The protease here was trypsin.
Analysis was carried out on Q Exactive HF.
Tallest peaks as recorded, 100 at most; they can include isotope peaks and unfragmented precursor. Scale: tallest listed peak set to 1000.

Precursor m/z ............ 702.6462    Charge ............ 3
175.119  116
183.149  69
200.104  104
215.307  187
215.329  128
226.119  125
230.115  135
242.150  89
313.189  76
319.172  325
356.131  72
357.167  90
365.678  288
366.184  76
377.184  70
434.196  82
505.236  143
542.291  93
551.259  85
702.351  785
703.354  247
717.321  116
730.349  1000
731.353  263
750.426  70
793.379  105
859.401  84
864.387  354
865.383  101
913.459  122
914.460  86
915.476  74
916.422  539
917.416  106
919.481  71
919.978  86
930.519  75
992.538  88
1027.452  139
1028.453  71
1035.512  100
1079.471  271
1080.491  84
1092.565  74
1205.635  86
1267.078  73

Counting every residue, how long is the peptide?
The peptide is 19 residues long.

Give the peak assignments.
175.119 -> y1 | 319.172 -> y3 | 434.196 -> y4 | 505.236 -> y5 | 730.349 -> y7 | 365.678 -> y7^2 | 859.401 -> y8 | 916.422 -> y9 | 230.115 -> b2 | 377.184 -> b3 | 717.321 -> b7 | 357.167 -> y7-NH3^2 | 200.104 -> internal QA | 226.119 -> internal PQ | 731.353 -> y7 13C

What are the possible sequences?
TQFDPGAYYFGEPQADGSR
Reliability: highly likely

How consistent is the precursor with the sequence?
Theoretical m/z = 702.6448, thus error = +2.0 ppm.

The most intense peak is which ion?
The peak at m/z 730.349 belongs to y7, i.e. the last 7 residues (PQADGSR), charge 1+.

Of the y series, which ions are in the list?
y1, y3, y4, y5, y7, y8 and y9.